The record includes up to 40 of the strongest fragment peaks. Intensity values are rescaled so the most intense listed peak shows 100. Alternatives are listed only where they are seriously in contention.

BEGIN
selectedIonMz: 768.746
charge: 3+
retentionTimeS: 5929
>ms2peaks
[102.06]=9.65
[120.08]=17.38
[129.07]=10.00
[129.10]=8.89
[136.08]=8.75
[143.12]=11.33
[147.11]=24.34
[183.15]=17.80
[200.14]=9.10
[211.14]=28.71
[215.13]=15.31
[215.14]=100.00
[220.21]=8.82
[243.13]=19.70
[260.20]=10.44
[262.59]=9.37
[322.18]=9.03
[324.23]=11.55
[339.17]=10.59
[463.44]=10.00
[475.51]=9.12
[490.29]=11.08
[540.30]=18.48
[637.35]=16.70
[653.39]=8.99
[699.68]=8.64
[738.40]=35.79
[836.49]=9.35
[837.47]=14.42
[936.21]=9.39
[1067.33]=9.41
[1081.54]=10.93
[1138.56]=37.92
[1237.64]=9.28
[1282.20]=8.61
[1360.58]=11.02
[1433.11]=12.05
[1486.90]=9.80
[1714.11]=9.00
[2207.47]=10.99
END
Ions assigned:
- y1 +K, 147.11
- y2 +I, 260.20
- y4 +TE, 490.29
- y5 +F, 637.35
- y6 +T, 738.40
- y7 +V, 837.47
- y9 +DE, 1081.54
- y10 +G, 1138.56
- b2 +EI, 243.13
- b6, 653.39
- y1-H2O, 129.10
- b3-H2O, 322.18
- a1, 102.06
- a2, 215.14
- internal IP-CO, 183.15
- internal IP, 211.14
- internal IPI, 324.23
- internal PIISE, 540.30
- imm. F, 120.08
Rank 1: EIPIISELTGLGDEVTFTEIK [98%]
Mods: none | Taxon: Bacillus subtilis | Residues whose order the peaks leave open: E1-I2, P3-S6, E7-L11, D13-E14, T18-E19

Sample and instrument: The sample was sourced from Bacillus subtilis subsp. subtilis str. 168. In-cell DSSO crosslinking, lysis, insoluble debris fraction, tryptic digestion, SCX enrichment/fractionation then peptide SEC; LC-MS/MS on Q Exactive HF with Ultimate 3000 UHPLC. Sample details: strain: 168; material: cell debris (insoluble fraction); treatment: in-cell crosslinking with DSSO; fraction: SCX 7, SEC 7. The protease here was trypsin. Source instrument: Q Exactive HF.